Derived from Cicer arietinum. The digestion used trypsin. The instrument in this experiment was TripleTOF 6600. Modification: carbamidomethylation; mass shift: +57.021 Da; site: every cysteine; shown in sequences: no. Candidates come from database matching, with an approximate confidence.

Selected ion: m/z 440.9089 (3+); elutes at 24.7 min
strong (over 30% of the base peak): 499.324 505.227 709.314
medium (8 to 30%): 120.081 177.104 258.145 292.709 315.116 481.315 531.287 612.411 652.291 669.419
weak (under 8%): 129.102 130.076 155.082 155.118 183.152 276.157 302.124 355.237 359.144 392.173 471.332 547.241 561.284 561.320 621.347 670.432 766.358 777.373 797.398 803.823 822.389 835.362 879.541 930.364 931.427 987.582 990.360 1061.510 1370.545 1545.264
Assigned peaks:
m/z 276.157: y2 +EK
m/z 505.227: y4 +ND
m/z 652.291: y5 +F
m/z 709.314: y6 +G
m/z 822.389: y7 +L
m/z 499.324: b5
m/z 612.411: b6 +L
m/z 669.419: b7 +G
m/z 129.102: y1-H2O
m/z 258.145: y2-H2O
m/z 481.315: b5-H2O
m/z 471.332: a5
m/z 120.081: Imm-F
Shortlist:
1) KVLSALGFNDEK [90%]
Mass error: -2.8 ppm
Matched intensity: 72%
Bond coverage: 5 of 11
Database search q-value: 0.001
Organism: Cicer arietinum
Neutral mass: 1319.705 Da
Residues the ladder does not order: K1-A5, N9-D10, E11-K12